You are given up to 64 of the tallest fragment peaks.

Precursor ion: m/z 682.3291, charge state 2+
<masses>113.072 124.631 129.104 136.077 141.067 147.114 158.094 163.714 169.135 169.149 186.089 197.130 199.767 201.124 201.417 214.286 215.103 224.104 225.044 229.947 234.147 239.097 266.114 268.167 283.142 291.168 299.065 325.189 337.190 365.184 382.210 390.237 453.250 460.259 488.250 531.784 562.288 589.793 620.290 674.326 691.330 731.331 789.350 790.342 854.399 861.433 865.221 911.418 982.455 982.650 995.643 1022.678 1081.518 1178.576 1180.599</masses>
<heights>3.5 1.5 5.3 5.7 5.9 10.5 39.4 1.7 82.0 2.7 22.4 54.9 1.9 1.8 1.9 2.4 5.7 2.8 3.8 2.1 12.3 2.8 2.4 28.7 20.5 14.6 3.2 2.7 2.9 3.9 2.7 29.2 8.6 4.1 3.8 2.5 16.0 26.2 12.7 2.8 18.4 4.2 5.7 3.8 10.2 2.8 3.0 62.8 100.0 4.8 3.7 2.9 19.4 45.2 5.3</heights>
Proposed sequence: NAPVAGYEGDVGSK
Conf.: high, 99%
Close rivals: -
PTMs: none
Formula: C58H90N16O22
Monoisotopic mass: 1362.6416 Da
Error: +1.5 ppm
Explained intensity: 86%
Backbone bonds with an ion: 11 of 13
Taxon: Homo sapiens
Order taken from the database: N1-A2, G9-D10
Matched peaks:
982.455  y10
169.135  int(PV-CO)
911.418  y9
197.130  int(PV)
1178.576  y12
158.094  a2
390.237  y4
268.167  int(APV)
589.793  y12^2+
186.089  b2
283.142  b3
1081.518  y11
691.330  y7
562.288  y6
291.168  y3
234.147  y2
147.114  y1
854.399  y8
453.250  b5
215.103  int(DV)
136.077  Y immonium
129.104  y1-H2O
365.184  b4-NH3
325.189  int(PVAG)
382.210  b4
266.114  b3-NH3

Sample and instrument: Sample species: Homo sapiens. Note that fragmentation was by HCD.